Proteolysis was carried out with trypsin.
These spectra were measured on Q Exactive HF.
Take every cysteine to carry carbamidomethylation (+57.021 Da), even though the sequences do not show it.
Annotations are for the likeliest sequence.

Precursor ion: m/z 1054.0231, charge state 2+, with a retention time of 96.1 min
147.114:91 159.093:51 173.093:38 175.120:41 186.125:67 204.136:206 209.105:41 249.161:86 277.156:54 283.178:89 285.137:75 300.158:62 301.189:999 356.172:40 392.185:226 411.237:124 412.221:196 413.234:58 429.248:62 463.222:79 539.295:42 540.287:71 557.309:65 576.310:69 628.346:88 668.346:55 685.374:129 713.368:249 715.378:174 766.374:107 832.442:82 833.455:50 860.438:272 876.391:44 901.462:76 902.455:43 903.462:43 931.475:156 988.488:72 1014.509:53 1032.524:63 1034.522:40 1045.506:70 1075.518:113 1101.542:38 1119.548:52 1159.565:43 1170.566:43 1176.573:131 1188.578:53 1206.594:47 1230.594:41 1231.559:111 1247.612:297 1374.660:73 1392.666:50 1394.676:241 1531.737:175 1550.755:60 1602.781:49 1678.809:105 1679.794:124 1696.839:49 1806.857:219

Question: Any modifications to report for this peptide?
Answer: None to report.

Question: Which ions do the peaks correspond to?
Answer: 147.114 (y1 +K) | 204.136 (y2 +G) | 301.189 (y3 +P) | 429.248 (y4 +Q) | 557.309 (y5 +Q) | 628.346 (y6 +A) | 715.378 (y7 +S) | 901.462 (y8 +W) | 988.488 (y9 +S) | 1075.518 (y10 +S) | 1176.573 (y11 +T) | 1247.612 (y12 +A) | 1394.676 (y13 +F) | 1531.737 (y14 +H) | 766.374 (y14++) | 1602.781 (y15 +A) | 277.156 (b2 +YL) | 392.185 (b3 +D) | 576.310 (b5 +LA) | 713.368 (b6 +H) | 860.438 (b7 +F) | 931.475 (b8 +A) | 1032.524 (b9 +T) | 1119.548 (b10 +S) | 1206.594 (b11 +S) | 1392.666 (b12 +W) | 1550.755 (b14 +SA) | 1678.809 (b15 +Q) | 1806.857 (b16 +Q) | 186.125 (y2-H2O) | 283.178 (y3-H2O) | 411.237 (y4-H2O) | 412.221 (y4-NH3) | 540.287 (y5-NH3) | 1230.594 (y12-NH3) | 1014.509 (b9-H2O) | 1101.542 (b10-H2O) | 1188.578 (b11-H2O) | 1374.660 (b12-H2O) | 249.161 (a2) | 685.374 (a6) | 832.442 (a7) | 1045.506 (p-NH3++) | 173.093 (int AT) | 209.105 (int AH) | 285.137 (int HF) | 300.158 (int DLA) | 356.172 (int AHF) | 159.093 (W immonium)

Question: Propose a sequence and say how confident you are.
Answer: YLDLAHFATSSWSAQQPGK
Estimated confidence: 0.99
Other contenders: n/a

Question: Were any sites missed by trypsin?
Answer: It has none.

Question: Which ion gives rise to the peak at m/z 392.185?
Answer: It is b3 at m/z 392.185: the first 3 residues (YLD), charge 1+.

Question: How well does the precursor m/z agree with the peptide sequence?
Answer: The theoretical m/z is 1054.0158, which gives an error of +6.9 ppm.

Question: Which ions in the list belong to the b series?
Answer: b2, b3, b5, b6, b7, b8, b9, b10, b11, b12, b14, b15 and b16.